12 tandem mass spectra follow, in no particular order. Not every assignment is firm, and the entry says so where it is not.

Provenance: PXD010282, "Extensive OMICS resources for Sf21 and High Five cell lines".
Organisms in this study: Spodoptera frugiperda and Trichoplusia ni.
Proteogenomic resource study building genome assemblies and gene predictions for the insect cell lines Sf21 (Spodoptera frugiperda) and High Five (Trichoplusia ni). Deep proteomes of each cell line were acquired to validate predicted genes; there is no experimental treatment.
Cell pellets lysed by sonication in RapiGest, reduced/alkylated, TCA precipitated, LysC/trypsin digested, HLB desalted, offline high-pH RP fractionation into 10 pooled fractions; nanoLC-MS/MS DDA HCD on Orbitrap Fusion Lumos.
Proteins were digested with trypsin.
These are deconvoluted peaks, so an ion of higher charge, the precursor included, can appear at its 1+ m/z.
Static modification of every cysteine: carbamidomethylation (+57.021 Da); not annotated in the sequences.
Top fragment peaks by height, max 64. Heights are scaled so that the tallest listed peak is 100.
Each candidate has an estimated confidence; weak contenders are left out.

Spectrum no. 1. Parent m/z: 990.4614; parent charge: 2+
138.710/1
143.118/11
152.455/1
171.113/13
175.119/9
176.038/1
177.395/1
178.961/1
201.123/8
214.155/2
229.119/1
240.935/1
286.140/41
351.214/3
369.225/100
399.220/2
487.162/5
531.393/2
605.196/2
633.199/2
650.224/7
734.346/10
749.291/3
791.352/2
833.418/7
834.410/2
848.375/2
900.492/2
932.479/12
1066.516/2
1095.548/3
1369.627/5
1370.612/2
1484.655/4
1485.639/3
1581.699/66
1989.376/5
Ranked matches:
1. GIDIPDCNYVVSYDPPR | very high, 99%
Ions assigned:
175.119,y1
369.225,y3
734.346,y6
833.418,y7
932.479,y8
1095.548,y9
1369.627,y11
1484.655,y12
1581.699,y13
791.352,y13^2
171.113,b2
286.140,b3
399.220,b4
351.214,y3-18
143.118,a2
201.123,int(ID-28)
229.119,int(ID)
487.162,int(PDCN)
650.224,int(PDCNY)
749.291,int(PDCNYV)

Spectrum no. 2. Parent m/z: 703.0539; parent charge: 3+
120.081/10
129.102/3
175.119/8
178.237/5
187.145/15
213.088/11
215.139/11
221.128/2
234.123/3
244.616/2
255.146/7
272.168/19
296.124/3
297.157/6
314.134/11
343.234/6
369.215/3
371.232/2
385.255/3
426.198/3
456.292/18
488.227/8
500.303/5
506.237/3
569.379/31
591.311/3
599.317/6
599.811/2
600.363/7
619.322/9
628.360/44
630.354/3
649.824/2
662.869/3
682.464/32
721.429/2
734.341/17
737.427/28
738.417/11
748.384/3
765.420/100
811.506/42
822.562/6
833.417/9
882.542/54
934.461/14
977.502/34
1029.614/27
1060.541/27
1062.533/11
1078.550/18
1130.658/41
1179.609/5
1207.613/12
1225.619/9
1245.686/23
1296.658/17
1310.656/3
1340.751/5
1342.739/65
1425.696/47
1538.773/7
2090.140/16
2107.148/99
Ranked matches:
1. RVLMQHPDTFAEILAIPR | very high, 99%
Ions assigned:
175.119,y1
385.255,y3
456.292,y4
569.379,y5
682.464,y6
811.506,y7
882.542,y8
1029.614,y9
1130.658,y10
1245.686,y11
1342.739,y12
500.303,b4
628.360,b5
765.420,b6
977.502,b8
1078.550,b9
1225.619,b10
1296.658,b11
1425.696,b12
1538.773,b13
255.146,y2-17
662.869,y12-18^2
120.081,b2-17^2
1060.541,b9-18
1207.613,b10-18
600.363,a5
737.427,a6
2107.148,precursor
213.088,int(PD)
296.124,int(PDT-18)
314.134,int(PDT)

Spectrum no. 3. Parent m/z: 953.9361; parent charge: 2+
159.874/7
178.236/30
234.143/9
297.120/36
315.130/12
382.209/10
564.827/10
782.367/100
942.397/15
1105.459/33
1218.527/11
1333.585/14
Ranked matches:
1. EANLFNIYCPNYSSSK | high, 90%
Ions assigned:
234.143,y2
782.367,y7
942.397,y8
1105.459,y9
315.130,b3
297.120,b3-18

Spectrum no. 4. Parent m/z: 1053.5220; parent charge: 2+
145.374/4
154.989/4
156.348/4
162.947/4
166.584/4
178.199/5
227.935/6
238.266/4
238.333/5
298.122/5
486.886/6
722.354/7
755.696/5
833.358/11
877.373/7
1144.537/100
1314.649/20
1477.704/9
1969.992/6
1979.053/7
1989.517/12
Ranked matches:
1. LVPSMTYGLPLTPQADSCR | low, 60%
2. none of these | low, 40%
Ions assigned:
833.358,y7
1144.537,y10
1314.649,y12
1477.704,y13

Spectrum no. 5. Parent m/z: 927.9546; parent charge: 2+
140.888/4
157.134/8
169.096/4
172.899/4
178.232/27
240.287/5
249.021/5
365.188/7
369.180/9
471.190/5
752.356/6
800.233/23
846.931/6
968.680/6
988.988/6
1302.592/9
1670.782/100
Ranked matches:
1. ALPAAEGHDVTNASGVSMK | low, 60%
2. none of these | low, 40%
Ions assigned:
365.188,y3
1302.592,y13
1670.782,y17
157.134,a2
169.096,int(PA)

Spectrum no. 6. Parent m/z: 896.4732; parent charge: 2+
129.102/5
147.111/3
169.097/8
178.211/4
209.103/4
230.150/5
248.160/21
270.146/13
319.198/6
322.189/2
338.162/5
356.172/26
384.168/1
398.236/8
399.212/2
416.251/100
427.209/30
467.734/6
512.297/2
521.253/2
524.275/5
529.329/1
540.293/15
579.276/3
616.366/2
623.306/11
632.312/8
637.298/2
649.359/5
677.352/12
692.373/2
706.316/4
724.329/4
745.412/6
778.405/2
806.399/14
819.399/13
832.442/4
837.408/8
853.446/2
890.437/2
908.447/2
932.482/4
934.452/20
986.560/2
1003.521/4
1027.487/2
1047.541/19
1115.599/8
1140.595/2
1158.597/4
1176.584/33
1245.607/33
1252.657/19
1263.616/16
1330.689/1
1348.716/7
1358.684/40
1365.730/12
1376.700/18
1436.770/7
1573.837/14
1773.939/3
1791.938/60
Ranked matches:
1. AFHALHEQIESIPATK | very high, 99%
Ions assigned:
147.111,y1
248.160,y2
319.198,y3
416.251,y4
529.329,y5
616.366,y6
745.412,y7
986.560,y9
1115.599,y10
1252.657,y11
1365.730,y12
1436.770,y13
1573.837,y14
356.172,b3
427.209,b4
540.293,b5
677.352,b6
806.399,b7
934.452,b8
467.734,b8^2
1047.541,b9
524.275,b9^2
1176.584,b10
1263.616,b11
632.312,b11^2
1376.700,b12
129.102,y1-18
230.150,y2-18
398.236,y4-18
1348.716,y12-17
778.405,y14-18^2
338.162,b3-18
1245.607,b11-18
623.306,b11-18^2
1358.684,b12-18
399.212,a4
512.297,a5
649.359,a6
1791.938,precursor
169.097,int(PA)
209.103,int(HA)
270.146,int(PAT)
322.189,int(HAL)

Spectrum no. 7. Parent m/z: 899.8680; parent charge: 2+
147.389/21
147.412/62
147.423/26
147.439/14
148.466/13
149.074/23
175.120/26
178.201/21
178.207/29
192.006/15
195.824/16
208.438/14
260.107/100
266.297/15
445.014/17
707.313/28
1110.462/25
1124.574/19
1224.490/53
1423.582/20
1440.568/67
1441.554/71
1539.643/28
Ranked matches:
1. MQVSENSSNDGSWSDR | high, 90%
Ions assigned:
175.120,y1
707.313,y6
1224.490,y11
1440.568,y13
1539.643,y14
260.107,b2

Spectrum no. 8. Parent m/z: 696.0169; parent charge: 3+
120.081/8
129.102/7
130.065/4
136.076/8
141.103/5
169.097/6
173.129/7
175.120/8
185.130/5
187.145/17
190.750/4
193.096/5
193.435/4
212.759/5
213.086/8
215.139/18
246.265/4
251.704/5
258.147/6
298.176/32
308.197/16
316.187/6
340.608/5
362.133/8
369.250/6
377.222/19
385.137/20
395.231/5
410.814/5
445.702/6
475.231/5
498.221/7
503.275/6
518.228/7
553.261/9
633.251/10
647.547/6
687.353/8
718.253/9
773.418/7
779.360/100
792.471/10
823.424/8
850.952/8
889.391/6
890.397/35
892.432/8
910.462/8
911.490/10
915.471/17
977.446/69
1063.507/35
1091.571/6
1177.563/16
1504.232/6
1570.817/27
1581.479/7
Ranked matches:
1. ETGDLPPISLGVQPEYQDK | high, 90%
Ions assigned:
553.261,y4
779.360,y6
1063.507,y9
1570.817,y14
823.424,b8
910.462,b9
129.102,y1-18
890.397,y7-17
445.702,y7-17^2
213.086,b2-18
385.137,b4-18
498.221,b5-18
258.147,int(SLG)
298.176,int(PIS)
308.197,int(LPP)
395.231,int(PPIS)
518.228,int(QPEY)
633.251,int(PEYQD)
136.076,imm Y

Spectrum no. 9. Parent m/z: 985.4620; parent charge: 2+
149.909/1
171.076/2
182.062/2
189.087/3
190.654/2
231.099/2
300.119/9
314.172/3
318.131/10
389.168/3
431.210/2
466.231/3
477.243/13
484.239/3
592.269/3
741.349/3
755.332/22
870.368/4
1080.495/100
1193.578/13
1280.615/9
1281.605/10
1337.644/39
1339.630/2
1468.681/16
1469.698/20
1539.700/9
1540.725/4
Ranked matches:
1. STELAMGSLPIDYDQSSR | very high, 99%
Ions assigned:
477.243,y4
592.269,y5
755.332,y6
870.368,y7
1080.495,y9
1193.578,y10
1280.615,y11
1337.644,y12
1468.681,y13
1539.700,y14
189.087,b2
318.131,b3
431.210,b4
171.076,b2-18
300.119,b3-18
484.239,b5-18
231.099,int(TE)
314.172,int(ELA)

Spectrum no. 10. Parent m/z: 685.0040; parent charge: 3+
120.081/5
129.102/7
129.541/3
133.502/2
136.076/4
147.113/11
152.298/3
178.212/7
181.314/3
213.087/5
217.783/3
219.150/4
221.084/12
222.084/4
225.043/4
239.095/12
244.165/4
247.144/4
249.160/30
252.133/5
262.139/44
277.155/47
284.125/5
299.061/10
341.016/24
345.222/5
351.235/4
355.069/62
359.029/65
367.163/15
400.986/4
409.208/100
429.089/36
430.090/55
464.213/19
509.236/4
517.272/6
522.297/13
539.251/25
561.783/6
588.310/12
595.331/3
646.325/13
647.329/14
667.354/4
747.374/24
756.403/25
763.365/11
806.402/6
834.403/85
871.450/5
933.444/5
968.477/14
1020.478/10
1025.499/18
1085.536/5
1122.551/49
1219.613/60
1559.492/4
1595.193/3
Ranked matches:
1. LPDPGPDAAPPGPDAPAGDAVR | high, 90%
Ions assigned:
345.222,y3
517.272,y5
588.310,y6
756.403,y8
968.477,y10
1025.499,y11
1122.551,y12
561.783,y12^2
1219.613,y13
763.365,b8
834.403,b9
1085.536,b12
667.354,y7-18
806.402,a9
252.133,int(PGP)
284.125,int(PDA)
367.163,int(PDPG)
464.213,int(PDPGP)
509.236,int(PGPDAA)

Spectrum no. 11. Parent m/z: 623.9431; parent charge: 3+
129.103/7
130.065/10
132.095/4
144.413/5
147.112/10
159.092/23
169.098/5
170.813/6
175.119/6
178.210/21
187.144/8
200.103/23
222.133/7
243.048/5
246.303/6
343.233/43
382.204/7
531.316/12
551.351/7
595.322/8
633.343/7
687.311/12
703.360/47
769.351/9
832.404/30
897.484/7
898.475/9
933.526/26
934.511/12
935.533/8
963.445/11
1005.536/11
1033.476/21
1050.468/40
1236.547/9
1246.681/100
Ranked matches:
1. M(+15.99)SVYHWSMEGDSTPVK | very high, 99%
Ions assigned:
147.112,y1
343.233,y3
531.316,y5
703.360,y7
832.404,y8
963.445,y9
1050.468,y10
1236.547,y11
687.311,y12^2
129.103,y1-18
159.092,imm W

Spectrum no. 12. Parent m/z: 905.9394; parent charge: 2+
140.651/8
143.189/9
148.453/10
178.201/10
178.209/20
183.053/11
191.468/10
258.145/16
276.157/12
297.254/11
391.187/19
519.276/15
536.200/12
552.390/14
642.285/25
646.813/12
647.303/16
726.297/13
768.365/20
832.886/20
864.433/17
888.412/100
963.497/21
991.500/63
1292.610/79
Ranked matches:
1. SRPEGDHLVWDKDEK | high, 90%
Ions assigned:
276.157,y2
391.187,y3
519.276,y4
642.285,b6
991.500,b9
1292.610,b11
646.813,b11^2
768.365,b13^2
832.886,b14^2
258.145,y2-18